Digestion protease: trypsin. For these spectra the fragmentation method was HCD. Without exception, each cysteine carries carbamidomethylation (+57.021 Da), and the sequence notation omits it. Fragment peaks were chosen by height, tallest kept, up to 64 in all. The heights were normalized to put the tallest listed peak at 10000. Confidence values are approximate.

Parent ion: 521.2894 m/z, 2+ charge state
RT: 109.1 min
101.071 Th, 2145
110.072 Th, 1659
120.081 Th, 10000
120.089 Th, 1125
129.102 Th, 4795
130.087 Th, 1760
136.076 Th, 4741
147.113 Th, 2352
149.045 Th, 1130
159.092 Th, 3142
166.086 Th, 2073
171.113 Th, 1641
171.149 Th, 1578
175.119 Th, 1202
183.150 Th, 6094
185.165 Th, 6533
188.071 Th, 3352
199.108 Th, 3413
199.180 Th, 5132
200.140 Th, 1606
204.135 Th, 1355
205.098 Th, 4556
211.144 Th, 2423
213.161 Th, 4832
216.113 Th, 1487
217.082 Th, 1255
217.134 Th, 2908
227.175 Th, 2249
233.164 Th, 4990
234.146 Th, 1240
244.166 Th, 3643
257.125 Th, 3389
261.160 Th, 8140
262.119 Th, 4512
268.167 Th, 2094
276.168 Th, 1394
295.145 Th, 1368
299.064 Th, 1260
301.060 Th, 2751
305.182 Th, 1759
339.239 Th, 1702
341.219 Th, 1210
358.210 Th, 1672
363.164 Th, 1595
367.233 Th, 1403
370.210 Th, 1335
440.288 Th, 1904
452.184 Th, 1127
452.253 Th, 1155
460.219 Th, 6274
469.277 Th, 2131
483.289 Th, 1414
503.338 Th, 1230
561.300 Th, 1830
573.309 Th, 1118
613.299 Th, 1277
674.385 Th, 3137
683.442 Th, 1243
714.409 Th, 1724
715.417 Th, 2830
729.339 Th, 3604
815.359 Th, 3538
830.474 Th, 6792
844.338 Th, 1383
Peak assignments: y1 +W = 205.098, y2 +G = 262.119, y3 +T = 363.164, y4 +P = 460.219, y5 +I = 573.309, b2 +LV = 213.161, b4 +AG = 341.219, b5 +Q = 469.277, b5-NH3 = 452.253, a2 = 185.165, int(AGQ) = 257.125, int(AGQI) = 370.210, imm Q = 101.071, imm W = 159.092
Rank 1: LVAGQIPTGW (confidence 0.99)
Modified residues: none; Calculated mass: 1040.5655 Da; Precursor mass error: -1.2 ppm; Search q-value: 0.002; Neutral mass: 1040.564 Da; Peptide ends: one end was not made by the enzyme